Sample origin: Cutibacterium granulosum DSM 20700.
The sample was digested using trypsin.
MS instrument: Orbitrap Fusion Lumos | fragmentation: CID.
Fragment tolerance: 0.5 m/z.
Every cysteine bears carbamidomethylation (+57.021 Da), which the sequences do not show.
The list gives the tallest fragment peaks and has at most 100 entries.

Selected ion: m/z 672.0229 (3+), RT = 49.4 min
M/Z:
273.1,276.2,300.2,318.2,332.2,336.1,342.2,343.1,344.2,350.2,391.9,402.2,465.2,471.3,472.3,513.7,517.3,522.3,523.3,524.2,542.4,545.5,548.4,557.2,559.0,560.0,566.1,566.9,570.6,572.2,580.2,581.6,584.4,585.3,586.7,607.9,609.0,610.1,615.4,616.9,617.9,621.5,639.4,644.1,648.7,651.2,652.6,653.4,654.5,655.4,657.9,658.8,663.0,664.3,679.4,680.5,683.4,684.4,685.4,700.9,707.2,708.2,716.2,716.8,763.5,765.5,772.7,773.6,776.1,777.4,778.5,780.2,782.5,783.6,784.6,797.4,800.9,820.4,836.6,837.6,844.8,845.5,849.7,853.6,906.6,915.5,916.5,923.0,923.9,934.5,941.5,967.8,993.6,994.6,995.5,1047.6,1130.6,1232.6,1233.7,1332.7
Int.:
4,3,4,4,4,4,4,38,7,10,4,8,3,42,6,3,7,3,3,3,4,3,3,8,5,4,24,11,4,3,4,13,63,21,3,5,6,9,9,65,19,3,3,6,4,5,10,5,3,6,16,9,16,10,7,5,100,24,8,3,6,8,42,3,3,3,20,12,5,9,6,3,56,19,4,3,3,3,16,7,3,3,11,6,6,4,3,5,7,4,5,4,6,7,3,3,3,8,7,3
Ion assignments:
* 343.1 = y3
* 471.3 = y4
* 472.3 = y4 isotope
* 581.6 = b10^2
* 584.4 = y5
* 585.3 = y5 isotope
* 616.9 = b11^2
* 683.4 = y6
* 684.4 = y6 isotope
* 716.2 = b13^2
* 765.5 = y7-17
* 772.7 = b14^2
* 782.5 = y7
* 783.6 = y7 isotope
* 800.9 = y15^2
* 820.4 = b7
* 836.6 = b15^2
* 853.6 = y8
* 1232.6 = b11
* 1233.7 = b11 isotope
Suggested sequence: HYLYGDAINNAVVIQPAR - 0.99
Modified residues: none | Error: +1.8 ppm | Explained intensity: 54% | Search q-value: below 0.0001 | Protein's organism: Cutibacterium granulosum